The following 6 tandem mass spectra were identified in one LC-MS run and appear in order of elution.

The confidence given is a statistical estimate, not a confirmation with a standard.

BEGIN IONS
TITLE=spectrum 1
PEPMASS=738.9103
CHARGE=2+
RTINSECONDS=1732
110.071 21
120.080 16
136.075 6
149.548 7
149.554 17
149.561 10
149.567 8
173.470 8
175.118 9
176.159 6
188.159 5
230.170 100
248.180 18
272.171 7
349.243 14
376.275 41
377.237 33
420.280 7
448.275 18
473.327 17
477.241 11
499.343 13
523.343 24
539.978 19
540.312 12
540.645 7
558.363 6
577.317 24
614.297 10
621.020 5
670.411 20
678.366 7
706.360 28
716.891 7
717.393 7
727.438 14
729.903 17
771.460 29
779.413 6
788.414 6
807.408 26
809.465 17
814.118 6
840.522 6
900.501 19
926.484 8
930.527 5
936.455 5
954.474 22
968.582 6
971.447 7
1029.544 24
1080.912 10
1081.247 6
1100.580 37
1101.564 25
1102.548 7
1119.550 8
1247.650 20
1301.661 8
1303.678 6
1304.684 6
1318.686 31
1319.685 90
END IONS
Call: [+229.1629]-FAEETFFK[+229.1629]
How sure: firm, 99%
Share of listed intensity explained: 50%
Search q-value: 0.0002
Peak annotations: 120.080 = Imm-F, 230.170 = intact tag, 349.243 = a1, 376.275 = y1, 377.237 = b1, 420.280 = a2, 448.275 = b2, 523.343 = y2, 577.317 = b3, 670.411 = y3, 678.366 = a4, 706.360 = b4, 729.903 = precursor-H2O^2, 771.460 = y4, 779.413 = a5, 807.408 = b5, 900.501 = y5, 926.484 = a6, 954.474 = b6, 1029.544 = y6, 1100.580 = y7

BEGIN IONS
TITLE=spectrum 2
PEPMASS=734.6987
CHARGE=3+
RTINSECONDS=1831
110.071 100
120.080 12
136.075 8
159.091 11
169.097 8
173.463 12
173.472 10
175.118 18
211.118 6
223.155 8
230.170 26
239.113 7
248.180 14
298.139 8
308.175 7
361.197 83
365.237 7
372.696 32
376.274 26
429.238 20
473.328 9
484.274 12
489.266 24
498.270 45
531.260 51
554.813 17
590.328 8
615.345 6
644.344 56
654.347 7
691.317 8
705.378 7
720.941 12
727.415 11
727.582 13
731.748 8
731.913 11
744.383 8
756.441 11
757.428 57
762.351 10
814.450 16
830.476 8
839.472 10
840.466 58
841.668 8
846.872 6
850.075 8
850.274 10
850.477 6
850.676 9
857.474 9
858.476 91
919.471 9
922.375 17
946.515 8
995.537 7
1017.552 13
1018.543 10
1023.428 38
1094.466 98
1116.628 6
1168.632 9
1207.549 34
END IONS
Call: [+229.1629]-DADIITHIATC[+57.0215]ASQDWR
How sure: firm, 99%
Share of listed intensity explained: 67%
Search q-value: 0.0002
Peak annotations: 110.071 = Imm-H, 159.091 = Imm-W, 175.118 = y1, 211.118 = int TH-CO, 230.170 = intact tag, 239.113 = int TH, 361.197 = y2, 489.266 = b7-H2O^2, 498.270 = b7^2, 531.260 = b3, 554.813 = b8^2, 590.328 = b9^2, 644.344 = b4, 691.317 = y5, 757.428 = b5, 762.351 = y6, 830.476 = a6, 840.466 = b6-H2O, 858.476 = b6, 922.375 = y7, 995.537 = b7, 1023.428 = y8, 1094.466 = y9, 1207.549 = y10

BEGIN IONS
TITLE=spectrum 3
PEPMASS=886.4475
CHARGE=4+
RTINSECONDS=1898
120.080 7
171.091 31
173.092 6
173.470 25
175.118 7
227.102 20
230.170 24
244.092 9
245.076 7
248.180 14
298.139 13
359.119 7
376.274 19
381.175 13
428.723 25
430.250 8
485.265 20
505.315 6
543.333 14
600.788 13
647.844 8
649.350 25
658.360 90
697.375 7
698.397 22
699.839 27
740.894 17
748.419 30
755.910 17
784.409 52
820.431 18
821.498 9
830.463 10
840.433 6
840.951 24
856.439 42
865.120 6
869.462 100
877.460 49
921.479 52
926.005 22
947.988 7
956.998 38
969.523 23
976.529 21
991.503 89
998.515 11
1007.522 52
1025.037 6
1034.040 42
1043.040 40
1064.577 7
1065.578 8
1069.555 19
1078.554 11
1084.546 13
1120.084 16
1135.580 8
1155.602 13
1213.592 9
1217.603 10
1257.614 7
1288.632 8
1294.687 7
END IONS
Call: [+229.1629]-YQQVENP[+15.9949]EATADTLGISSVMVQDMTGK[+229.1629]R
How sure: firm, 99%
Share of listed intensity explained: 44%
Peak annotations: 173.092 = int AT, 175.118 = y1, 230.170 = intact tag, 244.092 = int EN, 647.844 = y9^2, 649.350 = b3, 697.375 = y10^2, 740.894 = y11^2, 748.419 = b4, 784.409 = y12^2, 840.951 = y13^2, 869.462 = y14^2, 877.460 = b5, 926.005 = y15^2, 976.529 = y16^2, 991.503 = b6, 1025.037 = y17-H2O^2, 1034.040 = y17^2, 1064.577 = y7, 1065.578 = y7+i, 1069.555 = y18^2, 1120.084 = y19^2, 1155.602 = y20^2, 1294.687 = y9

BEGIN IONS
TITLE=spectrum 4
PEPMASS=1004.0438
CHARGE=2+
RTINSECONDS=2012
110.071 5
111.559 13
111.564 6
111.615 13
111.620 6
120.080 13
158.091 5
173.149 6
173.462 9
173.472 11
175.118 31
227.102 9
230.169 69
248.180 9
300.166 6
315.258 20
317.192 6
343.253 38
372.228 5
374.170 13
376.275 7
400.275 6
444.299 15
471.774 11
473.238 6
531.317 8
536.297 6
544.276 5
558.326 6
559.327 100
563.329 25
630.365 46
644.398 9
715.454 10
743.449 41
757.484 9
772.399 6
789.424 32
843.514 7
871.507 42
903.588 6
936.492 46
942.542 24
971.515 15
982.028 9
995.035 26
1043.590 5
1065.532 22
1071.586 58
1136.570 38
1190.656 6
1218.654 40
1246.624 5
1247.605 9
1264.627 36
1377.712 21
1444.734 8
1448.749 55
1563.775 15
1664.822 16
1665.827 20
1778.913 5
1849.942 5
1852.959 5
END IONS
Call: [+229.1629]-LTDALQAEFPEFVAAR
How sure: firm, 99%
Share of listed intensity explained: 83%
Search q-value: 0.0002
Peak annotations: 120.080 = Imm-F, 158.091 = y1-NH3, 175.118 = y1, 227.102 = int PE, 230.169 = intact tag, 300.166 = y3-NH3, 315.258 = a1, 317.192 = y3, 343.253 = b1, 374.170 = int EFP, 444.299 = b2, 473.238 = int PEFV, 544.276 = int PEFVA, 559.327 = b3, 563.329 = y5, 630.365 = b4, 715.454 = a5, 743.449 = b5, 772.399 = y7-NH3, 789.424 = y7, 843.514 = a6, 871.507 = b6, 936.492 = y8, 942.542 = b7, 995.035 = precursor-H2O^2, 1043.590 = a8, 1065.532 = y9, 1071.586 = b8, 1136.570 = y10, 1190.656 = a9, 1218.654 = b9, 1246.624 = y11-H2O, 1247.605 = y11-NH3, 1264.627 = y11, 1377.712 = y12, 1448.749 = y13, 1563.775 = y14, 1664.822 = y15, 1665.827 = y15+i

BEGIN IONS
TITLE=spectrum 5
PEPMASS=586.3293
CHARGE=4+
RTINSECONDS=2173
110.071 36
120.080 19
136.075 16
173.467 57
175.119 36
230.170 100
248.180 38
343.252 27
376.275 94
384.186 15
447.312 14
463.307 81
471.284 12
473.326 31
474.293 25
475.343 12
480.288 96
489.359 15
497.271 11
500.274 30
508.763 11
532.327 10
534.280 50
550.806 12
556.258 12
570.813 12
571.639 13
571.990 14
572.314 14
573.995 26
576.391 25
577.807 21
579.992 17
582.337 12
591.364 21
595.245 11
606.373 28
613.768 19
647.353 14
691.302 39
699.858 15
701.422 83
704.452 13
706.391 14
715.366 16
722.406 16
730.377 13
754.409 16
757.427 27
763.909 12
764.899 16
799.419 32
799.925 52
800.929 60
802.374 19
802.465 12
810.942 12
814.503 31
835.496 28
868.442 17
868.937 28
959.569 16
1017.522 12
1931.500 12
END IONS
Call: [+229.1629]-IMLNLVDDVHQLMQSK[+229.1629]
How sure: firm, 99%
Share of listed intensity explained: 35%
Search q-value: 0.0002
Peak annotations: 110.071 = Imm-H, 230.170 = intact tag, 343.252 = b1, 376.275 = y1, 463.307 = y2, 474.293 = b2, 550.806 = y7^2, 591.364 = y3, 701.422 = b4, 715.366 = y10^2, 722.406 = y4, 754.409 = b11^2, 764.899 = y11^2, 814.503 = b5, 835.496 = y5

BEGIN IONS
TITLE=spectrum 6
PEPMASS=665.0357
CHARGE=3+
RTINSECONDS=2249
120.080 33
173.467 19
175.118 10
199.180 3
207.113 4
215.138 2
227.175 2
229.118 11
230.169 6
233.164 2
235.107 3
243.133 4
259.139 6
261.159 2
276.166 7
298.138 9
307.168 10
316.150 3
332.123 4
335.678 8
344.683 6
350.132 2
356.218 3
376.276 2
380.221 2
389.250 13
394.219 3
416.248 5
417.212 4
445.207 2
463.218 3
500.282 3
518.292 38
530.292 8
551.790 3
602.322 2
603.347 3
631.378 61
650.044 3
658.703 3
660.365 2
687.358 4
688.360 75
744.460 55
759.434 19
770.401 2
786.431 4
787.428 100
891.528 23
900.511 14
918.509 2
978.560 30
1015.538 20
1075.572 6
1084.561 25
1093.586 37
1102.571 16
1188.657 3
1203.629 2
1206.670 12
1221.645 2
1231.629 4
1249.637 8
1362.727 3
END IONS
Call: [+229.1629]-WNTGVLDSFLIEITR
How sure: firm, 99%
Share of listed intensity explained: 90%
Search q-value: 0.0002
Peak annotations: 120.080 = Imm-F, 175.118 = y1, 199.180 = int LI-CO, 207.113 = int SF-CO, 215.138 = int IT, 227.175 = int LI, 229.118 = int LD, 230.169 = intact tag, 233.164 = int FL-CO, 235.107 = int SF, 243.133 = int IE, 259.139 = y2-NH3, 261.159 = int FL, 276.166 = y2, 298.138 = int LDS-H2O, 316.150 = int LDS, 332.123 = int DSF-H2O, 350.132 = int DSF, 356.218 = int LIE, 389.250 = y3, 416.248 = b1, 463.218 = int LDSF, 500.282 = y4-H2O, 518.292 = y4, 530.292 = b2, 603.347 = a3, 631.378 = y5, 660.365 = a4, 688.360 = b4, 744.460 = y6, 759.434 = a5, 770.401 = b5-NH3, 787.428 = b5, 891.528 = y7, 900.511 = b6, 978.560 = y8, 1015.538 = b7, 1075.572 = y9-H2O, 1084.561 = b8-H2O, 1093.586 = y9, 1102.571 = b8, 1188.657 = y10-H2O, 1206.670 = y10, 1221.645 = a9, 1231.629 = b9-H2O, 1249.637 = b9, 1362.727 = b10

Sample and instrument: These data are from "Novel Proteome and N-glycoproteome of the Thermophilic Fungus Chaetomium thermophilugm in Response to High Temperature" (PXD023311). Species sampled: Thermochaetoides thermophila. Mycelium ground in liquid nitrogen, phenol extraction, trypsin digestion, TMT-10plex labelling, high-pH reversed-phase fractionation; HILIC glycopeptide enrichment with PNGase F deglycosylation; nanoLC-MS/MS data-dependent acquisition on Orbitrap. Conditions of this sample: strain: CGMCC 3.17990; material: mycelium; medium: CCM medium; time: 3 days growth; temperature: 30, 50 and 55 °C mixed in one TMT set; fraction: 3. Protease used: trypsin. Instrument: Q Exactive Plus, HCD.